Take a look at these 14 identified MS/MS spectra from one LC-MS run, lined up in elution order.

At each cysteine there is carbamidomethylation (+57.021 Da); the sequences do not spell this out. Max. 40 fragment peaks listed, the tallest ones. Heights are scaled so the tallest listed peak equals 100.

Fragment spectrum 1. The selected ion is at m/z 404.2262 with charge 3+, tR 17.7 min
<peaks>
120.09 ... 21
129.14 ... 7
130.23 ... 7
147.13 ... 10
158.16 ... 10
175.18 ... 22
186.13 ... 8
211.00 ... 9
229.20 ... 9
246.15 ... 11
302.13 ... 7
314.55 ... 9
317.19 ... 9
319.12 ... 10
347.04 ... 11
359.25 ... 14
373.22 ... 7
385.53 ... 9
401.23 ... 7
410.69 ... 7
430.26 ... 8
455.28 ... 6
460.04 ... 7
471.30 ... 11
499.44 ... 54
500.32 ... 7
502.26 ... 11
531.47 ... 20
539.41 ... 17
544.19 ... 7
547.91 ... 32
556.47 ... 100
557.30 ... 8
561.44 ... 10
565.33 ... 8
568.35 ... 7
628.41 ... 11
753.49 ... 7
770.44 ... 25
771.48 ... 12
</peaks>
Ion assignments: 175.18 y1 +R | 246.15 y2 +A | 359.25 y3 +L | 430.26 y4 +A | 544.19 y5 +N | 770.44 y7 +PE | 385.53 y7 2+ | 499.44 y9 2+ +AR | 556.47 y10 2+ +N | 158.16 y1-NH3 | 229.20 y2-NH3 | 186.13 a2 | 771.48 y7 iso1
Candidates:
1) VNARPENALAR	0.99
Backbone bonds with an ion: 8 of 10; Neutral mass: 1209.657 Da; Order taken from the database: A3-R4, P5-E6

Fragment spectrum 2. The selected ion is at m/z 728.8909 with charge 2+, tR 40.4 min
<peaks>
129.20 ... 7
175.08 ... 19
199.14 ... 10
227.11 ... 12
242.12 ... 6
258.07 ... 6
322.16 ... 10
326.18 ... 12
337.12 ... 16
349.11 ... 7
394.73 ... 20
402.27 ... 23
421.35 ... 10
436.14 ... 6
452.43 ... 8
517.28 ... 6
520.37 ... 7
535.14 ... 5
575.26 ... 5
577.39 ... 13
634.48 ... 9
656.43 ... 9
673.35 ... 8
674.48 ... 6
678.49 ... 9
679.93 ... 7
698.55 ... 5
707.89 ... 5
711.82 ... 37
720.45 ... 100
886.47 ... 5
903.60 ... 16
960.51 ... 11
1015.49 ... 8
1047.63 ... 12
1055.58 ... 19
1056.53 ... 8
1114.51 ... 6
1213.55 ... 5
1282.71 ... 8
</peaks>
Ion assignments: 175.08 y1 +R | 402.27 y3 +IN | 517.28 y4 +D | 673.35 y5 +R | 394.73 y6 2+ +D | 903.60 y7 +D | 452.43 y7 2+ | 227.11 b2 +LL | 326.18 b3 +V | 1055.58 b9 | 1282.71 b11 +IN | 656.43 y5-NH3 | 886.47 y7-NH3 | 1015.49 y8-NH3 | 1114.51 y9-NH3 | 1213.55 y10-NH3 | 199.14 a2 | 1056.53 b9 iso1
Candidates:
1) LLVVEDDRDINR	0.99
Backbone bonds with an ion: 8 of 11; Neutral mass: 1455.767 Da; Order taken from the database: V4-E5, I10-N11

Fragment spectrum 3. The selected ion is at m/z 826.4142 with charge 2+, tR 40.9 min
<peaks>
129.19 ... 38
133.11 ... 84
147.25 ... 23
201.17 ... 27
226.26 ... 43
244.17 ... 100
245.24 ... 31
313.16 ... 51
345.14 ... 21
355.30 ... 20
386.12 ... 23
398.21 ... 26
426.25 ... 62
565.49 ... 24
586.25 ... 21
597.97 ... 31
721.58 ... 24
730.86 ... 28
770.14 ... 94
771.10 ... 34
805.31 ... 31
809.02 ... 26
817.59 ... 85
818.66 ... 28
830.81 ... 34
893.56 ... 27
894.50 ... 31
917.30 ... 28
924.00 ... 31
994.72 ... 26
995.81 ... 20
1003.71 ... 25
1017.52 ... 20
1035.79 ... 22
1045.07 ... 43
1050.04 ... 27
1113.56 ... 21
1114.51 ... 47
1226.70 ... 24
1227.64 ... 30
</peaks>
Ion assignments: 147.25 y1 +K | 893.56 y7 | 1113.56 y9 +GY | 1226.70 y10 +I | 721.58 y13 2+ +SGA | 770.14 y14 2+ +P | 355.30 b4 | 426.25 b5 +A | 1003.71 b10 | 129.19 y1-H2O | 398.21 a5 | 817.59 prec-H2O 2+
Candidates:
1) IPSGAIGYPM(+15.99)TYTHK	0.99
Backbone bonds with an ion: 8 of 14; Neutral mass: 1650.814 Da; Order taken from the database: S3-G4, G7-Y8, P9-M10, T11-H14

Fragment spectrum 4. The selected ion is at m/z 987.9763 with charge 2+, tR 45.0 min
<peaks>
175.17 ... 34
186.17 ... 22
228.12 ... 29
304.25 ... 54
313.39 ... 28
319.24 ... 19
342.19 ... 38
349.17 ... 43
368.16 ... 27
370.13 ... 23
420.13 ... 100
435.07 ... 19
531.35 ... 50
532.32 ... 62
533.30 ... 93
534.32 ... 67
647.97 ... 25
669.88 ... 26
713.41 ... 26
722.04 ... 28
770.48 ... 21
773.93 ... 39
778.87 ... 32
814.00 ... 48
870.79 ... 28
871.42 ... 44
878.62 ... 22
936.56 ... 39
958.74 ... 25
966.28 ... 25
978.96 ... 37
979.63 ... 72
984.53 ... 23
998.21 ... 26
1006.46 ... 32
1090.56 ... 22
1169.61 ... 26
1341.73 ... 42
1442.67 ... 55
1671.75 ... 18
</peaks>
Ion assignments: 175.17 y1 +R | 304.25 y2 +E | 435.07 y3 +M | 878.62 y6 +WEK | 1006.46 y7 +K | 1169.61 y8 +Y | 1341.73 y10 +GD | 1442.67 y11 +T | 722.04 y11 2+ | 778.87 y12 2+ +I | 814.00 y13 2+ +A | 871.42 y14 2+ +N | 349.17 b3 +AYN | 420.13 b4 +A | 533.30 b5 +I | 1671.75 b14 | 978.96 prec-H2O 2+
Candidates:
1) AYNAITGDYKWEKMER	0.99
Backbone bonds with an ion: 11 of 15; Neutral mass: 1973.938 Da; Order taken from the database: A1-Y2, G7-D8, W11-K13

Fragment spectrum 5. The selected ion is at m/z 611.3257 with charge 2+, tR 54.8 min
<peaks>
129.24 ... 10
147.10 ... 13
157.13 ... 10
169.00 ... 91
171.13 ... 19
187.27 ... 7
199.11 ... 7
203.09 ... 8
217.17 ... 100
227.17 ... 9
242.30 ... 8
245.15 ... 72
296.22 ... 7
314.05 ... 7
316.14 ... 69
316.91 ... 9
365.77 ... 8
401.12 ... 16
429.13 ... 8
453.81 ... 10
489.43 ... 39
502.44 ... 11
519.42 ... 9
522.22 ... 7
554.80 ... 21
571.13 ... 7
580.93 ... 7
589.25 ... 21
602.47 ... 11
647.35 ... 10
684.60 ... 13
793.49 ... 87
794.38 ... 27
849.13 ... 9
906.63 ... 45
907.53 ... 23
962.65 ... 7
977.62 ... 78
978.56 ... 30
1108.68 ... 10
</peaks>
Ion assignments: 147.10 y1 +K | 502.44 y4 +HAF | 589.25 y5 +S | 793.49 y7 +GF | 906.63 y8 +L | 453.81 y8 2+ | 977.62 y9 +A | 489.43 y9 2+ | 1108.68 y10 +M | 554.80 y10 2+ | 245.15 b2 +IM | 316.14 b3 +A | 129.24 y1-H2O | 227.17 b2-H2O | 217.17 a2 | 602.47 prec-H2O 2+ | 794.38 y7 iso1 | 907.53 y8 iso1 | 978.56 y9 iso1
Candidates:
1) IMALGFSHAFK	0.99
Backbone bonds with an ion: 7 of 10; Protein's organism: Methylorubrum extorquens; Neutral mass: 1220.637 Da; Order taken from the database: G5-F6, H8-F10

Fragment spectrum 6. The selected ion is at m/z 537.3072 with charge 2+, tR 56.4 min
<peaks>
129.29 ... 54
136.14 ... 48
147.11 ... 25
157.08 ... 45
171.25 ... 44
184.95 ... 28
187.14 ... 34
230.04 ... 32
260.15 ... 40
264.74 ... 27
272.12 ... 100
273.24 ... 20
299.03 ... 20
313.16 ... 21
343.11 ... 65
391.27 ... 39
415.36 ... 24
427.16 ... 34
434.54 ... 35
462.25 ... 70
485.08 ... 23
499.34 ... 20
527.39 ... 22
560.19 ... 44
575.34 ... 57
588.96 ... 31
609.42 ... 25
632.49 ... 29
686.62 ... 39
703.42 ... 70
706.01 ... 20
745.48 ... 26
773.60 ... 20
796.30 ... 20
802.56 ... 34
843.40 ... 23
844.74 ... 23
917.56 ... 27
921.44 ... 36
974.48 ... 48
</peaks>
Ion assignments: 147.11 y1 +K | 260.15 y2 +L | 391.27 y3 +M | 462.25 y4 +A | 575.34 y5 +I | 703.42 y6 +Q | 802.56 y7 +V | 917.56 y8 +D | 974.48 y9 +G | 157.08 b2 +VG | 272.12 b3 +D | 499.34 b5 +VQ | 796.30 b8-H2O
Candidates:
1) VGDVQIAMLK	0.99
Backbone bonds with an ion: 9 of 9; Neutral mass: 1072.600 Da; Order taken from the database: none

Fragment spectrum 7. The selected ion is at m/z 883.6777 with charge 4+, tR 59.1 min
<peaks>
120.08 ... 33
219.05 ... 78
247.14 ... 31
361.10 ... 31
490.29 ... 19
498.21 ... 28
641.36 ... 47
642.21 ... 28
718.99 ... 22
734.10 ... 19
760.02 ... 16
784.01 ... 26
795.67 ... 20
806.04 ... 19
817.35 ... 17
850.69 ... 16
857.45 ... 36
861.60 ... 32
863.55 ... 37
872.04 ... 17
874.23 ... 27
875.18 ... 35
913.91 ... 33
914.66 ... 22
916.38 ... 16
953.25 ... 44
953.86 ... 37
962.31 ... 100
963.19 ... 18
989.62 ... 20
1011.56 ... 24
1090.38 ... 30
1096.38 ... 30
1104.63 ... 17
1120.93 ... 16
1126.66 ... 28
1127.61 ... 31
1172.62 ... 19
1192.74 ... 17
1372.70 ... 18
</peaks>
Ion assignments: 498.21 y8 2+ | 1192.74 y10 +PT | 784.01 y14 2+ | 913.91 y17 2+ +TGT | 962.31 y18 2+ +P | 1011.56 y19 2+ +V | 1372.70 y26 2+ | 247.14 b2 +FV | 361.10 b3 +N | 219.05 a2 | 120.08 F immonium
Candidates:
1) FVNWQIDQGTHALVPTGTTGESPTLSHTEHDR	0.90
Backbone bonds with an ion: 9 of 31; Protein's organism: Methylorubrum extorquens; Neutral mass: 3530.682 Da; Order taken from the database: F1-V2, W4-I6, D7-L13, T16-T18, T19-S22, P23-T24, L25-R32

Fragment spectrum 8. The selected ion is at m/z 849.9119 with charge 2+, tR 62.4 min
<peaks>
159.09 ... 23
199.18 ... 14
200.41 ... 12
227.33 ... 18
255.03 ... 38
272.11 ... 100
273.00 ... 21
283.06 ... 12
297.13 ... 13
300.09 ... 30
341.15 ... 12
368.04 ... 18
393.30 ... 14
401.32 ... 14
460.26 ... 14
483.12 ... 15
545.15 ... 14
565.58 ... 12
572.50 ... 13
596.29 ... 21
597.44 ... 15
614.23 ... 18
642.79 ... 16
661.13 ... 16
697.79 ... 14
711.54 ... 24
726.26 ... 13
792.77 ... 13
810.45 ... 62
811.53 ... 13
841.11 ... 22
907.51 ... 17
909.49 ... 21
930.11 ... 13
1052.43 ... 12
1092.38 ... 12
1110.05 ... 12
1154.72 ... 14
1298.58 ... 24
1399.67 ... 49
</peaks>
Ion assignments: 596.29 y6 | 711.54 y7 +D | 810.45 y8 +V | 909.49 y9 +V | 1154.72 y11 +NM | 1298.58 y13 +GS | 1399.67 y14 +T | 300.09 b2 +WI | 401.32 b3 +T | 545.15 b5 +GS | 272.11 a2 | 841.11 prec-H2O 2+ | 811.53 y8 iso1
Candidates:
1) WITGSNMVVDGGYTAK	0.90
Backbone bonds with an ion: 7 of 15; Protein's organism: Methylorubrum extorquens; Neutral mass: 1697.809 Da; Order taken from the database: W1-I2, G4-S5, N6-M7, G11-K16

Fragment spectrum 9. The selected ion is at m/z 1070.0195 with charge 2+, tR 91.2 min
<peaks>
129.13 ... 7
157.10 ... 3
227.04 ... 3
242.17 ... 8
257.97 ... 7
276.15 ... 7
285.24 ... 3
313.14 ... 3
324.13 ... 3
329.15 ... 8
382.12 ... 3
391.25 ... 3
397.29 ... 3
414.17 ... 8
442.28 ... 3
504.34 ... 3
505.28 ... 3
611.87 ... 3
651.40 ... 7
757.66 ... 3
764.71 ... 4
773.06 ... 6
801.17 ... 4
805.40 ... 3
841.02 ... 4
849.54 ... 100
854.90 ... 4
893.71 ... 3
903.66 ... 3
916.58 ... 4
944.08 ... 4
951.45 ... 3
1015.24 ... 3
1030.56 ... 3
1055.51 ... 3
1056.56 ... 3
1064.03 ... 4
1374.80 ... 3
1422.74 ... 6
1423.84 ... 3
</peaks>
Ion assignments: 276.15 y2 +EK | 391.25 y3 +D | 504.34 y4 +L | 651.40 y5 +F | 1056.56 y8 +YEL | 1374.80 y11 +GFN | 849.54 y14 2+ +PPE | 242.17 b3 +ALG | 313.14 b4 +A | 442.28 b5 +E | 129.13 y1-H2O | 805.40 b9-NH3 | 951.45 b10-H2O | 157.10 a2 | 285.24 a4 | 414.17 a5 | 1055.51 a11
Candidates:
1) ALGAEPPEGFNYELFLDEK	0.99
Backbone bonds with an ion: 9 of 18; Protein's organism: Methylorubrum extorquens; Neutral mass: 2138.024 Da; Order taken from the database: A1-G3, P6-E8, G9-N11, Y12-L14, E18-K19

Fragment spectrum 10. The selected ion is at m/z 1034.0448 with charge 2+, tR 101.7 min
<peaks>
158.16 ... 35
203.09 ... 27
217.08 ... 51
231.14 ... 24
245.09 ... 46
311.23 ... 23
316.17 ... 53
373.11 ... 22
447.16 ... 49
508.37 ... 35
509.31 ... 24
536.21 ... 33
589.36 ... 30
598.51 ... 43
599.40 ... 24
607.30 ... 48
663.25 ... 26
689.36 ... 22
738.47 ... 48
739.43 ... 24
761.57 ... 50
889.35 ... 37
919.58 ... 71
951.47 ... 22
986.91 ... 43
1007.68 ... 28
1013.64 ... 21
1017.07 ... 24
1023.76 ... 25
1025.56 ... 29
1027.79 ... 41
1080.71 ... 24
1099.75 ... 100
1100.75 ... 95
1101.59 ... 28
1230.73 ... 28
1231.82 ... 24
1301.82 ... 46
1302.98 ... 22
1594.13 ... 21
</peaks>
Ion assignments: 598.51 y6 | 761.57 y7 +Y | 1099.75 y10 +PLQ | 1230.73 y11 +M | 1301.82 y12 +A | 231.14 b2 +MV | 311.23 b3-NH3 | 951.47 b9-NH3 | 203.09 a2 | 738.47 a7 | 1231.82 y11 iso1 | 1302.98 y12 iso1
Candidates:
1) MVPFAGYAMPLQYPAGLLK	0.90
Backbone bonds with an ion: 6 of 18; Protein's organism: Methylorubrum extorquens; Neutral mass: 2066.075 Da; Order taken from the database: M1-V2, P3-Y7, P10-Q12, P14-K19

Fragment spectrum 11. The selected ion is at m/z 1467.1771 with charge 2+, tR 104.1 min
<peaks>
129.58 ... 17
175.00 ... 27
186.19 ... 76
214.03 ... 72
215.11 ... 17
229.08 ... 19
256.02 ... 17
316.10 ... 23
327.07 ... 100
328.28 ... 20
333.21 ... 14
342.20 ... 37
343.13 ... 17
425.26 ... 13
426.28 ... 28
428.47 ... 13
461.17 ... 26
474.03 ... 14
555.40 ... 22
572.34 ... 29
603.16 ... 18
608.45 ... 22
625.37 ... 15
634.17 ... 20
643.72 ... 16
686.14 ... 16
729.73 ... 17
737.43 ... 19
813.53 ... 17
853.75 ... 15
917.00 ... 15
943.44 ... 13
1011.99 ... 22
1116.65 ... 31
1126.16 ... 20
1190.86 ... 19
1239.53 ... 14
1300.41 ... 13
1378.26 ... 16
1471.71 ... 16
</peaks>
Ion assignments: 175.00 y1 +R | 333.21 y3 +SA | 461.17 y4 +Q | 737.43 y6 +LY | 1239.53 y10 | 1116.65 y19 2+ | 214.03 b2 +NV | 327.07 b3 +I | 426.28 b4 +V | 555.40 b5 +E | 229.08 y2-NH3 | 316.10 y3-NH3 | 186.19 a2
Candidates:
1) NVIVEFPSYDDALACWNSDLYQSAR	0.90
Backbone bonds with an ion: 10 of 24; Neutral mass: 2932.340 Da; Order taken from the database: N1-V2, P7-C15, W16-D19, L20-Y21, S23-A24

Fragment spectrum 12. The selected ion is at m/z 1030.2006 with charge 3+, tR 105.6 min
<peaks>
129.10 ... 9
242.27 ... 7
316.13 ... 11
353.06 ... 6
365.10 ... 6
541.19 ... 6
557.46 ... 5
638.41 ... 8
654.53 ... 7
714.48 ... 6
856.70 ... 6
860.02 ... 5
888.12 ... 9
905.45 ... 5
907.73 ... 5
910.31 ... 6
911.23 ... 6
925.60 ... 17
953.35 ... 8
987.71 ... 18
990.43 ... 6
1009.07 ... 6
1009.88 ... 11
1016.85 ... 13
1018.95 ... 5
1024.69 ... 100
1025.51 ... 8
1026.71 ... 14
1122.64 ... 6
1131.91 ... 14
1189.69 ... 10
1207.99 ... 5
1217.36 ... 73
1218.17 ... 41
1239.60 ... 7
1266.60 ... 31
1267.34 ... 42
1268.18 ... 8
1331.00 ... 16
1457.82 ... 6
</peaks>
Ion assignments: 1016.85 y18 2+ | 1217.36 y22 2+ | 1331.00 y24 2+ +KV | 925.60 y25 3+ +L | 316.13 b3 +EGE | 557.46 b5 +LK | 1457.82 b27 2+ | 638.41 b6-H2O | 1266.60 y23 2+ or b12-H2O
Candidates:
1) EGELKVGDEVEVYVDRIENALGEAVISR	0.90
Backbone bonds with an ion: 6 of 27; Protein's organism: Methylorubrum extorquens; Neutral mass: 3087.580 Da; Order taken from the database: E1-E3, G7-V10, E11-S27

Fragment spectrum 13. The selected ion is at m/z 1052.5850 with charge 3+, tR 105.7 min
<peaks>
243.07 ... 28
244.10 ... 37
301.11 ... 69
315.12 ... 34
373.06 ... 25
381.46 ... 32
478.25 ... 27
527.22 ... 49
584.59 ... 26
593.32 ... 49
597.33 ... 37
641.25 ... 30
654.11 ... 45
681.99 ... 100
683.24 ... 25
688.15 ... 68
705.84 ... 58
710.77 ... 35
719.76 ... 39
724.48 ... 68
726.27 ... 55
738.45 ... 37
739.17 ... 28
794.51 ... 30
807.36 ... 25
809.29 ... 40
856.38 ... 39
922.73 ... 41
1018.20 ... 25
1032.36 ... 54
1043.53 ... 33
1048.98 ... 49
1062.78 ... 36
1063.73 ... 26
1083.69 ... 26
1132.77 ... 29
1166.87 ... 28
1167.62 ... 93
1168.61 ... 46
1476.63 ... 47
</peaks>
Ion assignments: 244.10 y2 +PK | 315.12 y3 +A | 527.22 y5 +VI | 1167.62 y11 | 584.59 y11 2+ | 1062.78 b11 | 681.99 b14 2+ +QDG | 738.45 b15 2+ +L | 1043.53 b21 2+ | 1063.73 b11 iso1 | 1168.61 y11 iso1
Candidates:
1) LAGVIHGAMVLQDGLISAIEPETLEAVIAPK	0.90
Backbone bonds with an ion: 8 of 30; Neutral mass: 3154.733 Da; Order taken from the database: L1-L11, Q12-G14, I16-E20, E22-A26, V27-I28, P30-K31

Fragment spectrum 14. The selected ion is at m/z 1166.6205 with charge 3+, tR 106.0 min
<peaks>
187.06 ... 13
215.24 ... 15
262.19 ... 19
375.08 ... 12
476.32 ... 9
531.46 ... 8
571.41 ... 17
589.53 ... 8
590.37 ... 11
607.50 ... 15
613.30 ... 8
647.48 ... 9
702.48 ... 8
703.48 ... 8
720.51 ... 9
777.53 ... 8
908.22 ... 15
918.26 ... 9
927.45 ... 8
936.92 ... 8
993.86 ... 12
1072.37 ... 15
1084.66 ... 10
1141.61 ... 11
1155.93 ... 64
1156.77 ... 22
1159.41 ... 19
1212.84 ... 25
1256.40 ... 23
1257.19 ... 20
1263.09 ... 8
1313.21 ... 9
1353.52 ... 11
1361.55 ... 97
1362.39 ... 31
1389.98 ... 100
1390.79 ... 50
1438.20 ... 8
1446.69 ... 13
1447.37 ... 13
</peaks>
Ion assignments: 993.86 y18 2+ | 1155.93 y22 2+ | 1212.84 y23 2+ +N | 1256.40 y24 2+ +S | 1361.55 y26 2+ +PL | 1389.98 y27 2+ +G | 1446.69 y28 2+ +L | 215.24 b2 +TI | 476.32 b4 +FN | 607.50 b5 +M | 777.53 b7 +LG | 1438.20 y28-NH3 2+ | 702.48 b6-H2O | 703.48 b6-NH3 | 187.06 a2 | 720.51 b6 or y13 2+
Candidates:
1) TIFNMLGPLSNPAGVTAQVFGVSRPAWAEPLTR	0.90
Backbone bonds with an ion: 9 of 32; Protein's organism: Methylorubrum extorquens; Neutral mass: 3496.840 Da; Order taken from the database: T1-I2, F3-N4, P8-L9, P12-V15, T16-R33

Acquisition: The sample originates from Methylorubrum extorquens PA1. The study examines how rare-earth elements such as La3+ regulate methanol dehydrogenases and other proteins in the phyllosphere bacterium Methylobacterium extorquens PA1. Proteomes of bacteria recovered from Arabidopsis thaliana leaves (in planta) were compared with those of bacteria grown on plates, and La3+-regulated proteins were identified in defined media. Sample conditions: strain: PA1; material: bacterial cells. The enzyme used for digestion was trypsin. Spectra from Orbitrap Fusion, fragmentation method HCD. Fragment masses are of low resolution, good to about 0.5 m/z.